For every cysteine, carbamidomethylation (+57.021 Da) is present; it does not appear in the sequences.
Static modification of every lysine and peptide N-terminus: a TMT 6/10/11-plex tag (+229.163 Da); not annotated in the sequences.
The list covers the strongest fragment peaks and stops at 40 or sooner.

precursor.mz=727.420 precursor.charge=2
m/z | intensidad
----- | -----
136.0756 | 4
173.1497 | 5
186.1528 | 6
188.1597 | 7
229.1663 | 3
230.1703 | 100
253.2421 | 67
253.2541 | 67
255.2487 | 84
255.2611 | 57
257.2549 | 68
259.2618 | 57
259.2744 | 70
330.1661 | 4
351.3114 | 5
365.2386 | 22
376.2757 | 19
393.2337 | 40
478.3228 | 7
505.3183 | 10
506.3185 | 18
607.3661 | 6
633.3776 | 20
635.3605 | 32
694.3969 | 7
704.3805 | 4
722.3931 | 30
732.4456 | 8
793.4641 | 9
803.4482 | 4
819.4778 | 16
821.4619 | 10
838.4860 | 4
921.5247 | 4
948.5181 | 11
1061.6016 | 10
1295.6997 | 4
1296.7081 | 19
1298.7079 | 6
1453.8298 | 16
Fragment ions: whole tag 230.1703; b1 393.2337; b3 635.3605; b4 722.3931; a1 365.2386; y3 633.3776; y1 376.2757; b2 506.3185; y5 819.4778; precursor 1453.8298; y6 948.5181; y2 505.3183; y7 1061.6016; b5 821.4619; a5 793.4641; y4 732.4456; a2 478.3228; a4 694.3969; a3 607.3661; b5-H2O 803.4482; int LES 330.1661; b4-H2O 704.3805; imm Y 136.0756
Best candidate: YLESVQEK
Assignment confidence: 0.99
Also possible: none
PTMs: only the fixed ones
Chemical formula: C60[13C]8H110N12[15N]2O20
Theoretical neutral mass: 1452.8230 Da
Explained intensity: 43%
Cleavages seen: 7 of 7
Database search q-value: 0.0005
Source protein: Cytochrome c oxidase subunit 5A, mitochondrial (MGAL_10B070597, A0A8B6C1B9)
Species: Mytilus galloprovincialis
Measured neutral mass: 1452.825 Da

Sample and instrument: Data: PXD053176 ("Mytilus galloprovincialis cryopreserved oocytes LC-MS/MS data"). Sample organism: Mytilus galloprovincialis. Conditions of this sample: material: oocytes; multiplexed conditions: seawater control, DMSO 1.5 M, ethylene glycol 1.5 M, each cryoprotectant with flash freezing or monitored slow freezing; fraction: 4. The digesting enzyme was trypsin. The instrument was LTQ Orbitrap Elite.